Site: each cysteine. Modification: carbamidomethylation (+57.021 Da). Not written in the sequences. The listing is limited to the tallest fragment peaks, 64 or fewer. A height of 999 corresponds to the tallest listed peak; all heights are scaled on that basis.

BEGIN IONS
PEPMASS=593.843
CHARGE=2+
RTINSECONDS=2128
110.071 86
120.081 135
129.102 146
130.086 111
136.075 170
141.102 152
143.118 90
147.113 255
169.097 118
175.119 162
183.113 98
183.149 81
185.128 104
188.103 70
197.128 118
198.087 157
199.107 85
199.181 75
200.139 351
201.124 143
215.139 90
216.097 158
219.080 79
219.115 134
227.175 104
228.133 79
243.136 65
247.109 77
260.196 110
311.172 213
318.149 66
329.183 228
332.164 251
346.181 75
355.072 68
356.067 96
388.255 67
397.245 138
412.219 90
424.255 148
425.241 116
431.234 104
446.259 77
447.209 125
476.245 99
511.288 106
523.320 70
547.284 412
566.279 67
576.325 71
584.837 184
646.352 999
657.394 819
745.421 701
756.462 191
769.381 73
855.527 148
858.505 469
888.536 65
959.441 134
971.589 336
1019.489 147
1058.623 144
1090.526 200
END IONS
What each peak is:
  175.12 y1
  476.25 y4
  547.28 y5
  646.35 y6
  745.42 y7
  858.51 y8
  971.59 y9
  1058.62 y10
  216.10 b2
  329.18 b3
  198.09 b2-18
  311.17 b3-18
  424.26 b4-18
  425.24 b4-17
  523.32 b5-18
  188.10 a2
  584.84 precursor-18^2
  183.11 int(SL-18)
  199.18 int(LL-28)
  201.12 int(SL)
  227.18 int(LL)
Call: QSLLVVATAER (99%)
Theoretical neutral mass: 1185.6717 Da
Matched intensity: 47%
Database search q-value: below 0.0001
Taxon: Saccharomyces cerevisiae
Observed mass: 1185.671 Da

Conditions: Sample origin: Saccharomyces cerevisiae. Experimental condition: method: Orbitrap Fusion Lumos, C-terminal FLAG tag dataset. Enzyme used for proteolysis: trypsin.